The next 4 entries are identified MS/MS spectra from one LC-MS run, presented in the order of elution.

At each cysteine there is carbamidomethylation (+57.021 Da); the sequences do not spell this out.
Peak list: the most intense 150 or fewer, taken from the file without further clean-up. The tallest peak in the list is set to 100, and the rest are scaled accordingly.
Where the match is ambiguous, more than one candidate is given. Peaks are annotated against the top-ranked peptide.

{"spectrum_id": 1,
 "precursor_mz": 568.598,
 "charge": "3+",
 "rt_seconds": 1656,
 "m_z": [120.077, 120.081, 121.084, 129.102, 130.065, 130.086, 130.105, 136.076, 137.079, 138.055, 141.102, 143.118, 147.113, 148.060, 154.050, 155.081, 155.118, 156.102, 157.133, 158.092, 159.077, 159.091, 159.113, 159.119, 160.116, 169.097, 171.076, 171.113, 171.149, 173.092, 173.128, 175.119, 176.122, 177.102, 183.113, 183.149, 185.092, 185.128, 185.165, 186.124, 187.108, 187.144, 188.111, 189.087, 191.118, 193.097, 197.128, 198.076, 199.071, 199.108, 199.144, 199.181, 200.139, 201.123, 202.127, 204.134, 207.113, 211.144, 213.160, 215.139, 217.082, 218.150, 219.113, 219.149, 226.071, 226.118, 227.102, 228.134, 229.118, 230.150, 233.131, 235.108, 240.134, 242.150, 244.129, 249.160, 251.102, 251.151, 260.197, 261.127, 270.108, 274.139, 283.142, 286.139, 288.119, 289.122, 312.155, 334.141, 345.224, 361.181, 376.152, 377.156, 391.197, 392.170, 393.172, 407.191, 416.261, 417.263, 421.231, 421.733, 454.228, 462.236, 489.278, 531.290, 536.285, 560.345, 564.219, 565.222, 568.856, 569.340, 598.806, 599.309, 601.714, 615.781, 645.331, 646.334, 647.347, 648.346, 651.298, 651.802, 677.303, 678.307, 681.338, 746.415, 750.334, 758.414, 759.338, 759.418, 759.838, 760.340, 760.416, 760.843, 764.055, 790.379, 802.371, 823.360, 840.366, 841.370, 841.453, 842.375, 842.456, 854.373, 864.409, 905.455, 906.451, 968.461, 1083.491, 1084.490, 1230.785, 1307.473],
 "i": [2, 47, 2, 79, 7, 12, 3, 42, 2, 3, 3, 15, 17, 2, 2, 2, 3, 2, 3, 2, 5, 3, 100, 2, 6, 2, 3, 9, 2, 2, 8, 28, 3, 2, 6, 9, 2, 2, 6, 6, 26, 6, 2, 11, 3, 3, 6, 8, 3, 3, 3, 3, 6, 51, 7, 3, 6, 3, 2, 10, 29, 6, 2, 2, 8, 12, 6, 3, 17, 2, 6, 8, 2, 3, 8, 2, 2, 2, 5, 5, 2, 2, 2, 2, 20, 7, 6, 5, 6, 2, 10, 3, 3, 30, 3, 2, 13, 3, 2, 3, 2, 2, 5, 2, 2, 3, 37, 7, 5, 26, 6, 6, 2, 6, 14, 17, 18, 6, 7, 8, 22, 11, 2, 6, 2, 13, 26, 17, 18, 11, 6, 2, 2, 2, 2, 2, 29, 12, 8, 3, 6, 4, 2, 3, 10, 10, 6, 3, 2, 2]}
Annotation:
- y1 +R, 175.119
- y3 +GC, 392.170
- y5 +GD, 564.219
- y6 +I, 677.303
- y7 +Y, 840.366
- y8 +K, 968.461
- y9 +D, 1083.491
- y10^2 +F, 615.781
- y11^2 +A, 651.298
- y13^2 +SE, 759.338
- b2 +SV, 187.108
- b3 +S, 274.139
- b8, 864.409
- y1-17, 158.092
- y13-18^2, 750.334
- b2-18, 169.097
- a2, 159.113
- int SEA-18, 270.108
- int IGD, 286.139
- int SEA, 288.119
- int AFD, 334.141
- int FDK, 391.197
- int DKY, 407.191
- int AFDK, 462.236
- F immonium, 120.081
- Y immonium, 136.076
- F immonium M+1, 121.084
- Y immonium M+1, 137.079
- a2 M+1, 160.116
- y1 M+1, 176.122
- b2 M+1, 188.111
- int SEA M+1, 289.122
- y3 M+1, 393.172
- y5 M+1, 565.222
- y11^2 M+1, 651.802
- y6 M+1, 678.307
- y13^2 M+1, 759.838
- y13^2 M+2, 760.340
- y13^2 M+3, 760.843
- y7 M+1, 841.370
- y7 M+2, 842.375
- y9 M+1, 1084.490
First choice: SVSEAFDKYIGDGCR
Reliability: firm

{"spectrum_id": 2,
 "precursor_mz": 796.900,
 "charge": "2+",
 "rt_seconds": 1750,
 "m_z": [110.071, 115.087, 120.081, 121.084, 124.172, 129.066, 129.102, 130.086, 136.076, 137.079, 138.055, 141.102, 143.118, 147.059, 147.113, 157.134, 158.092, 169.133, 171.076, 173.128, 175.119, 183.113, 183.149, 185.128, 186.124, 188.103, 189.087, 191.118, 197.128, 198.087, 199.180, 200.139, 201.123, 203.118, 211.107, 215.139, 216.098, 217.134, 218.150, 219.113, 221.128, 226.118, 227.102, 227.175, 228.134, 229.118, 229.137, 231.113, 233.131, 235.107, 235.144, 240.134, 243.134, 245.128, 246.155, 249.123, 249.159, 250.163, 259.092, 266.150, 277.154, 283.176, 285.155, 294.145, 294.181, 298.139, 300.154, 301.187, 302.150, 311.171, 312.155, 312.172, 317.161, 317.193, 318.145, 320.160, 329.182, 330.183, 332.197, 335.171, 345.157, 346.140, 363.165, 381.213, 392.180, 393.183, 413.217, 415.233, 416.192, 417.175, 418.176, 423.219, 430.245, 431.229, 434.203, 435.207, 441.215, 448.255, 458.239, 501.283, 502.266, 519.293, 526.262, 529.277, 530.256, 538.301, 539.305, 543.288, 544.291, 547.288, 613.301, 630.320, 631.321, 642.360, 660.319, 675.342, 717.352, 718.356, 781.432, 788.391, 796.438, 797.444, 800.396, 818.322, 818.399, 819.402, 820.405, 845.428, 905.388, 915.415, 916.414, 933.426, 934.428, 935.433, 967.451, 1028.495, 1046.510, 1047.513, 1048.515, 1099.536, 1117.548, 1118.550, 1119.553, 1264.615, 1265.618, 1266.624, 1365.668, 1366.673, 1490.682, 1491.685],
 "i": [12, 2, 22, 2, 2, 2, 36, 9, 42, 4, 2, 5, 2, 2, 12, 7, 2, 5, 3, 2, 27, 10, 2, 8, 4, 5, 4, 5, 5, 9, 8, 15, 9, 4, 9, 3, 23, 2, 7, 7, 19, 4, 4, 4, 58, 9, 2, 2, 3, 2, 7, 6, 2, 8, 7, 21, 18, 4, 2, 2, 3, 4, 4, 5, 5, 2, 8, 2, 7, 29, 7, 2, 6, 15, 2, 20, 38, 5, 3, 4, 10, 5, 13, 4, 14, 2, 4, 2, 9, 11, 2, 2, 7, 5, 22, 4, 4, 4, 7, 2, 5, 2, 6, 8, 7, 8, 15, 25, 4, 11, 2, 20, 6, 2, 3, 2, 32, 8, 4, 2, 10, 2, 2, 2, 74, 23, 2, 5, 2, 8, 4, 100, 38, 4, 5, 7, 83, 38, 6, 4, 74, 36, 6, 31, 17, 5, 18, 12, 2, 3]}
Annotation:
- y1 +R, 175.119
- y2 +A, 246.155
- y3 +A, 317.193
- y5 +PE, 543.288
- y6 +S, 630.320
- y7 +S, 717.352
- y8 +T, 818.399
- y9 +D, 933.426
- y10 +L, 1046.510
- y11 +A, 1117.548
- y12 +F, 1264.615
- y13 +T, 1365.668
- b2 +IN, 228.134
- b3 +T, 329.182
- b5 +FA, 547.288
- y1-17, 158.092
- y5-17, 526.262
- y8-18, 800.396
- y9-18, 915.415
- y10-18, 1028.495
- y11-18, 1099.536
- b2-17, 211.107
- b3-18, 311.171
- b3-17, 312.155
- b4-18, 458.239
- b5-18, 529.277
- b5-17, 530.256
- b6-18, 642.360
- a2, 200.139
- a3, 301.187
- a5, 519.293
- prec-17^2, 788.391
- int AL-28, 157.134
- int TS-18, 171.076
- int AL, 185.128
- int NT-28, 188.103
- int TS, 189.087
- int FA-28, 191.118
- int NT-18, 198.087
- int LD-28, 201.123
- int NT, 216.098
- int FA, 219.113
- int TF-28, 221.128
- int PE, 227.102
- int LD, 229.118
- int TF-18, 231.113
- int TF, 249.123
- int PEA, 298.139
- int ALD, 300.154
- int TFA-18, 302.150
- int TFA, 320.160
- int FAL, 332.197
- int NTF-18, 345.157
- int NTF, 363.165
- int NTFA, 434.203
- F immonium, 120.081
- F immonium M+1, 121.084
- b2 M+1, 229.137
- b3-18 M+1, 312.172
- b3 M+1, 330.183
- int NTFA M+1, 435.207
- y5 M+1, 544.291
- y6 M+1, 631.321
- y7 M+1, 718.356
- y8 M+1, 819.402
- y8 M+2, 820.405
- y9-18 M+1, 916.414
- y9 M+1, 934.428
- y9 M+2, 935.433
- y10 M+1, 1047.513
- y10 M+2, 1048.515
- y11 M+1, 1118.550
- y11 M+2, 1119.553
- y12 M+1, 1265.618
- y12 M+2, 1266.624
- y13 M+1, 1366.673
First choice: INTFALDTSSPEAAR
Reliability: firm

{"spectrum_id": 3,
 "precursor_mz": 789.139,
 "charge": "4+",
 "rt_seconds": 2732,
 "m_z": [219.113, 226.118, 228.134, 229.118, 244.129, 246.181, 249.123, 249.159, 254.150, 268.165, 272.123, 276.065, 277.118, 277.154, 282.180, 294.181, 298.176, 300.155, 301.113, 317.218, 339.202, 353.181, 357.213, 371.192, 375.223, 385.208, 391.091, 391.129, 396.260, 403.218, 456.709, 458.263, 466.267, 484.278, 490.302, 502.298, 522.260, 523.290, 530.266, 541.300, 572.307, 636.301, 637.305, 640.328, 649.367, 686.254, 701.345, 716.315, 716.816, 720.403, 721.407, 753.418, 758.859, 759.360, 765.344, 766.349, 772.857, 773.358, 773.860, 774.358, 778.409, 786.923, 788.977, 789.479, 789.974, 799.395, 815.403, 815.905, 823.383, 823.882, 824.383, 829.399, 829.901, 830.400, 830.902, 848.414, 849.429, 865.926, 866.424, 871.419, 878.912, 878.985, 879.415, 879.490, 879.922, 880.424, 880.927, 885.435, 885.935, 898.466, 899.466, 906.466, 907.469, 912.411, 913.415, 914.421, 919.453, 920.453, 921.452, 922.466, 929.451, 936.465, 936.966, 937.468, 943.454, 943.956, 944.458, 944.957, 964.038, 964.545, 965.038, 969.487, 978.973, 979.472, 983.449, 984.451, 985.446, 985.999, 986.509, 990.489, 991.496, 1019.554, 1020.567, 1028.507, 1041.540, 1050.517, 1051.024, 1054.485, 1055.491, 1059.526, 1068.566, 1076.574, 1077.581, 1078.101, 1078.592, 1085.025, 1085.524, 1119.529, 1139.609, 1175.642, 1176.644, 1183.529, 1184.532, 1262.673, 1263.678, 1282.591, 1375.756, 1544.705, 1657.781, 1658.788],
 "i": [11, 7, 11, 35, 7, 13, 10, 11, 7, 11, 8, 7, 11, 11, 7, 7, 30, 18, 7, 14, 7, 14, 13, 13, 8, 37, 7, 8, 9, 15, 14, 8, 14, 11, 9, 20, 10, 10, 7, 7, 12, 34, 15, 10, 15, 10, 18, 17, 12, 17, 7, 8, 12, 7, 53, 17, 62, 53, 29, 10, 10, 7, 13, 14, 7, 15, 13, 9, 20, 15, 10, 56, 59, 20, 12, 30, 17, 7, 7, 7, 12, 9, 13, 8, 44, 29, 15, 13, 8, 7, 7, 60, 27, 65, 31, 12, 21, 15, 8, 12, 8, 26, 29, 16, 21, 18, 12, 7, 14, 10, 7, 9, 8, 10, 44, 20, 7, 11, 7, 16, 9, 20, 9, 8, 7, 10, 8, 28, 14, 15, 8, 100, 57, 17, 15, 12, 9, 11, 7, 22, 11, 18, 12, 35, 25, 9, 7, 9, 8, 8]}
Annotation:
- y2 +VK, 246.181
- y3 +E, 375.223
- y4 +M[Oxidation], 522.260
- y5 +N, 636.301
- y6 +E, 765.344
- y7 +F, 912.411
- y7^2, 456.709
- y8 +A, 983.449
- y9 +A, 1054.485
- y10 +E, 1183.529
- y11 +V, 1282.591
- b9^2, 484.278
- b14^2, 823.383
- b15^2 +L, 879.922
- b16^2 +I, 936.465
- b17^2 +V, 985.999
- b18^2 +E, 1050.517
- y3-18, 357.213
- y4-64, 458.263
- y5-64, 572.307
- y6-64, 701.345
- y7-64, 848.414
- y8-64, 919.453
- y9-64, 990.489
- y10-64, 1119.529
- b3-18, 294.181
- int PGL, 268.165
- int EAA, 272.123
- int VEA, 300.155
- int VEAA, 371.192
- int DCD, 391.091
- int ENM[Oxidation], 391.129
- int PGLK, 396.260
- int PGLKED, 640.328
- y5 M+1, 637.305
- y6 M+1, 766.349
- b14^2 M+1, 823.882
- b14^2 M+2, 824.383
- b15^2 M+1, 880.424
- b15^2 M+2, 880.927
- y7 M+1, 913.415
- y7 M+2, 914.421
- y8-64 M+1, 920.453
- y8-64 M+2, 921.452
- b16^2 M+1, 936.966
- b16^2 M+2, 937.468
- y8 M+1, 984.451
- y8 M+2, 985.446
- b17^2 M+1, 986.509
- y9-64 M+1, 991.496
- b18^2 M+1, 1051.024
- y9 M+1, 1055.491
- y10 M+1, 1184.532
First choice: ITPGLKEDLCKDCDLIVEAAFENM[Oxidation]EVK
Reliability: firm
Another precursor seems to contribute: TTISVGLGEAFGQLGK, charge 2, m/z 789.43; its peaks: y3 317.218, b4 403.218, y5 502.298, y6 649.367, y7 720.403, y9 906.466, y10 1019.554, y11 1076.574, y12 1175.642, y13 1262.673, y14 1375.756

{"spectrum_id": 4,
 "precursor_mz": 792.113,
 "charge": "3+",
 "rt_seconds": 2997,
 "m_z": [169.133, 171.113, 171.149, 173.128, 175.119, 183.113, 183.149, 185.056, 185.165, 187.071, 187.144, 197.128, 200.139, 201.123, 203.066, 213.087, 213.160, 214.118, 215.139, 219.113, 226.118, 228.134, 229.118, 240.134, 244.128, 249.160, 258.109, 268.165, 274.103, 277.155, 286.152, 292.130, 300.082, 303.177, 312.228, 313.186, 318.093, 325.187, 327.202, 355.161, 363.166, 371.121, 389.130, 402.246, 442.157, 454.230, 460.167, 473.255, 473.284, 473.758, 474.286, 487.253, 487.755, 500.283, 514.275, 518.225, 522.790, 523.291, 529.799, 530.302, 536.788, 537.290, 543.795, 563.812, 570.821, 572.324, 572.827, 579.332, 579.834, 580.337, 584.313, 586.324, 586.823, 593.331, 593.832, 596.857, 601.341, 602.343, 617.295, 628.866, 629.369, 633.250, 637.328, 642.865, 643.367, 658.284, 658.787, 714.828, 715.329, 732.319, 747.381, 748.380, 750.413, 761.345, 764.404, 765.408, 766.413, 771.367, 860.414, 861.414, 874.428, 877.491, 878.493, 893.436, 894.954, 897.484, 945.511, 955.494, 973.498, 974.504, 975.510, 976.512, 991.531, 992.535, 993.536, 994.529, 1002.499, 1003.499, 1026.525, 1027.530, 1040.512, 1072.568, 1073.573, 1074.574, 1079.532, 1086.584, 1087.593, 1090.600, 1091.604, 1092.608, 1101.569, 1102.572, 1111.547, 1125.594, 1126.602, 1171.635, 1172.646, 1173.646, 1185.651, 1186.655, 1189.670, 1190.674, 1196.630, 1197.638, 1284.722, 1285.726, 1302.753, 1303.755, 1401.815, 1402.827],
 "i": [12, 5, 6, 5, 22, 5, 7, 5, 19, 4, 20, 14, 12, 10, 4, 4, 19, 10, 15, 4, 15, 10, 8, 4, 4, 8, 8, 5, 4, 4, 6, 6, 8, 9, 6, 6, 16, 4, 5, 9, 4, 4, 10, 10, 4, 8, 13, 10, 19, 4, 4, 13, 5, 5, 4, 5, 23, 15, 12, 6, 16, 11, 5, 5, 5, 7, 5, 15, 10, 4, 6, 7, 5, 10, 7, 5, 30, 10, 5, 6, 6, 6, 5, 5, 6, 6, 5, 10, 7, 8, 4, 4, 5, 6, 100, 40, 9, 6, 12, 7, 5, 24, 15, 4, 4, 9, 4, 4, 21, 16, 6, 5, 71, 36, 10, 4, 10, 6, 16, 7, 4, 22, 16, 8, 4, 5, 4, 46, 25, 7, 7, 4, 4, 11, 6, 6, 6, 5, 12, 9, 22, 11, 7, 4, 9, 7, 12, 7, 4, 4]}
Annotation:
- y1 +R, 175.119
- y2 +Q, 303.177
- y3 +V, 402.246
- y4 +A, 473.284
- y5 +Q, 601.341
- y6 +Y, 764.404
- y7 +I, 877.491
- y8 +N, 991.531
- y9 +V, 1090.600
- y10 +V, 1189.670
- y11 +I, 1302.753
- y12 +V, 1401.815
- b2 +VP, 197.128
- b3 +Q, 325.187
- b4 +E, 454.230
- b5 +Y, 617.295
- b6 +D, 732.319
- b7 +K, 860.414
- b8 +I, 973.498
- b8^2, 487.253
- b9 +V, 1072.568
- b9^2, 536.788
- b10 +I, 1185.651
- b10^2, 593.331
- b11 +V, 1284.722
- b11^2, 642.865
- y2-17, 286.152
- y5-17, 584.313
- y6-17, 747.381
- y10-17, 1172.646
- y11-17^2, 643.367
- b8-18, 955.494
- a2, 169.133
- int AV, 171.113
- int IV-28, 185.165
- int NI-28, 200.139
- int IV, 213.160
- int VN, 214.118
- int PQ, 226.118
- int NI, 228.134
- int DK, 244.128
- int IY-28, 249.160
- int QE, 258.109
- int IY, 277.155
- int YQ, 292.130
- int VIV, 312.228
- int VVN, 313.186
- int VNI, 327.202
- int PQE, 355.161
- int YQA, 363.166
- int PQEY, 518.225
- int PQEYD, 633.250
- int PQEYDK, 761.345
- y4 M+1, 474.286
- b8^2 M+1, 487.755
- b9^2 M+1, 537.290
- b10^2 M+1, 593.832
- y5 M+1, 602.343
- y6 M+1, 765.408
- y6 M+2, 766.413
- b7 M+1, 861.414
- y7 M+1, 878.493
- b8 M+1, 974.504
- b8 M+2, 975.510
- b8 M+3, 976.512
- y8 M+1, 992.535
- y8 M+2, 993.536
- b9 M+1, 1073.573
- b9 M+2, 1074.574
- y9 M+1, 1091.604
- y9 M+2, 1092.608
- y10-17 M+1, 1173.646
- b10 M+1, 1186.655
- y10 M+1, 1190.674
- b11 M+1, 1285.726
- y11 M+1, 1303.755
- y12 M+1, 1402.827
First choice: VPQEYDKIVIVVNIYQAVQR
Reliability: firm

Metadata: In terms of species, the sample is from Roseburia intestinalis L1-82. Sample conditions: strain: L1-82; genome: PRJNA30005; medium: YCFA with 0.5% glucose; time: mid-exponential phase. Digestion: trypsin. Fragment spectra were generated by HCD and measured on Q Exactive.